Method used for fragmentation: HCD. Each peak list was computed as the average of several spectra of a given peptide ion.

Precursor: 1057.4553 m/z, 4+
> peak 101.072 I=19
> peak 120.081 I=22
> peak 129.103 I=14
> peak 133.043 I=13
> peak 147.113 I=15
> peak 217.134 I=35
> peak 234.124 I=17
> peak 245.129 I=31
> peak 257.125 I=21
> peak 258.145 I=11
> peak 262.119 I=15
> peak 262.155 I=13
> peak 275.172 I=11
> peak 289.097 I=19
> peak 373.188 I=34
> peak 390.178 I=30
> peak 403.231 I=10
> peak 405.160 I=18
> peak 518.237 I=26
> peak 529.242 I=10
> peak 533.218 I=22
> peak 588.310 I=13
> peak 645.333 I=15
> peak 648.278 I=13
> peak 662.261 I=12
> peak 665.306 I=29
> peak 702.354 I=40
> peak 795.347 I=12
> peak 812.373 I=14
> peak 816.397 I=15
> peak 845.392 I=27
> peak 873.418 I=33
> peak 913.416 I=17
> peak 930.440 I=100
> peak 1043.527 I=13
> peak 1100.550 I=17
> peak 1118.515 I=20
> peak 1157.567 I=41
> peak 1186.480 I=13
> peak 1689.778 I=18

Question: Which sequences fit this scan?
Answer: NFQQFFGDDSPFC(+57.02)QEGSPFQSSPFC(+57.02)QGGLGGNGGGQQQK
Posterior probability: 99%
Alternatives: none found

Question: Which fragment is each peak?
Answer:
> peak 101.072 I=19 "imm(Q)"
> peak 120.081 I=22 "imm(F)"
> peak 129.103 I=14 "y1-H2O"
> peak 133.043 I=13 "imm(C(cam))"
> peak 147.113 I=15 "y1"
> peak 217.134 I=35 "int PF-CO"
> peak 234.124 I=17 "a2"
> peak 245.129 I=31 "int PF"
> peak 257.125 I=21 "int QQ"
> peak 258.145 I=11 "y2-NH3"
> peak 262.119 I=15 "b2"
> peak 262.155 I=13 "unknown"
> peak 275.172 I=11 "y2"
> peak 289.097 I=19 "int C(+57.02)Q"
> peak 373.188 I=34 "int PFQ"
> peak 390.178 I=30 "b3"
> peak 403.231 I=10 "y3"
> peak 405.160 I=18 "int PFC(+57.02)"
> peak 518.237 I=26 "b4"
> peak 529.242 I=10 "unknown"
> peak 533.218 I=22 "int PFC(+57.02)Q"
> peak 588.310 I=13 "y5"
> peak 645.333 I=15 "y6"
> peak 648.278 I=13 "b5-NH3"
> peak 662.261 I=12 "int PFC(+57.02)QE"
> peak 665.306 I=29 "b5"
> peak 702.354 I=40 "y7"
> peak 795.347 I=12 "b6-NH3"
> peak 812.373 I=14 "b6"
> peak 816.397 I=15 "y8"
> peak 845.392 I=27 "y17++"
> peak 873.418 I=33 "y9"
> peak 913.416 I=17 "y10-NH3"
> peak 930.440 I=100 "y10"
> peak 1043.527 I=13 "y11"
> peak 1100.550 I=17 "y12"
> peak 1118.515 I=20 "y22++"
> peak 1157.567 I=41 "y13"
> peak 1186.480 I=13 "b10"
> peak 1689.778 I=18 "y17"

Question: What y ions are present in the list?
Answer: y1, y2, y3, y5, y6, y7, y8, y9, y10, y11, y12, y13, y17 and y22.